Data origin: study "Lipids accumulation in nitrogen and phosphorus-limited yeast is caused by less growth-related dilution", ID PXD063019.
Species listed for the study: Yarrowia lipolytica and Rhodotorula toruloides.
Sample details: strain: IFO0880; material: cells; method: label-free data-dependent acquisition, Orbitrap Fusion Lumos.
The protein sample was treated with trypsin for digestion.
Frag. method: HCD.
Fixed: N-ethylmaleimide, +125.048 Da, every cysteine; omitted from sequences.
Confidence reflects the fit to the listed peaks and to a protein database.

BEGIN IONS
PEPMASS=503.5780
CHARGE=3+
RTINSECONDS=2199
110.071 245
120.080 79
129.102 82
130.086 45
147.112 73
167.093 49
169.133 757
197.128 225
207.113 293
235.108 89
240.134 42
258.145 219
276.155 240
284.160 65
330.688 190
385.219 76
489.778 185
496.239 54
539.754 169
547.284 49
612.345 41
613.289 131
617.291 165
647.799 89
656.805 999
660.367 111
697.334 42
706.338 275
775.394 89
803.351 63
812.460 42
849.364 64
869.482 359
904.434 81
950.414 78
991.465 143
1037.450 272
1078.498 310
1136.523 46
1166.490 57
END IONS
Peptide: PVSFSSEDIRDEK
Estimated probability: 0.99
Other contenders: none in contention
Modifications: none; Precursor error: -2.2 ppm; Intensity explained: 78%; Bond coverage: 11 of 12; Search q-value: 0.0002; Measured neutral mass: 1507.712 Da; Order not fixed by the main ion series: R10-D11
Explained peaks: 120.080 immonium F; 129.102 y1-H2O; 130.086 y1-NH3; 147.112 y1; 169.133 a2; 197.128 b2; 207.113 internal SF-CO; 235.108 internal SF; 258.145 y2-H2O; 276.155 y2; 284.160 b3; 330.688 y5^2+; 385.219 internal DIR; 496.239 y8^2+; 539.754 y9^2+; 547.284 y4; 613.289 y10^2+; 617.291 b11^2+; 647.799 y11-H2O^2+; 656.805 y11^2+; 660.367 y5; 697.334 y12-H2O^2+; 706.338 y12^2+; 775.394 y6; 849.364 b8; 904.434 y7; 991.465 y8; 1078.498 y9